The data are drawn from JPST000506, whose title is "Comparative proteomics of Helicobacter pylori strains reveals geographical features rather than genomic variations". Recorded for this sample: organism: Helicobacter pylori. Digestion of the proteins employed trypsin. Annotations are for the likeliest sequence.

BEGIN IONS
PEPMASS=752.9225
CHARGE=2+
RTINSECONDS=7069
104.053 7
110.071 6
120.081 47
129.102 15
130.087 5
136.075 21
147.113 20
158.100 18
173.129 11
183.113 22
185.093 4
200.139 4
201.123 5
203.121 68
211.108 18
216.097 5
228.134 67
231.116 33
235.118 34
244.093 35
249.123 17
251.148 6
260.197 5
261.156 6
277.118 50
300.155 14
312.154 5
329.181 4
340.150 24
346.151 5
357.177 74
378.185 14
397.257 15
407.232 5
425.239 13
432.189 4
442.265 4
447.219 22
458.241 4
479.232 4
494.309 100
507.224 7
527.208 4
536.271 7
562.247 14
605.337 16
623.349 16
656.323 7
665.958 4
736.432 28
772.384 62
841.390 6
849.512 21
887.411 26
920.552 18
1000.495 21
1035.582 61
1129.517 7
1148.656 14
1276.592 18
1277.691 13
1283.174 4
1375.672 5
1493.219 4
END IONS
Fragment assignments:
m/z 147.113: y_1 +K
m/z 260.197: y_2 +L
m/z 397.257: y_3 +H
m/z 494.309: y_4 +P
m/z 623.349: y_5 +E
m/z 736.432: y_6 +I
m/z 849.512: y_7 +L
m/z 920.552: y_8 +A
m/z 1035.582: y_9 +D
m/z 1148.656: y_10 +I
m/z 1277.691: y_11 +E
m/z 228.134: b_2 +IN
m/z 357.177: b_3 +E
m/z 656.323: b_6 +IDA
m/z 129.102: y_1-H2O
m/z 130.087: y_1-NH3
m/z 605.337: y_5-H2O
m/z 211.108: b_2-NH3
m/z 340.150: b_3-NH3
m/z 200.139: a_2
m/z 329.181: a_3
m/z 216.097: int. NE-CO
m/z 235.118: int. PH
m/z 244.093: int. NE
m/z 251.148: int. HL
m/z 300.155: int. IDA
m/z 110.071: imm H
Plausible peptides:
1. INEIDALIEPHLK, probability 99%
Modifications: none | Molecular formula: C68H113N17O21 | Monoisotopic mass: 1503.8297 Da | Precursor error: +0.5 ppm | Cleavages seen: 11 of 12 | Measured neutral mass: 1503.830 Da | Residues the ladder does not order: I1-N2
Likely interfering peptide: MVFEIDPIDGENK (2+), giving b_2 231.116, y_2 261.156, b_3 378.185, y_4 447.219, b_4 507.224, y_5 562.247, y_7 772.384, y_8 887.411, y_9 1000.495, y_12 1375.672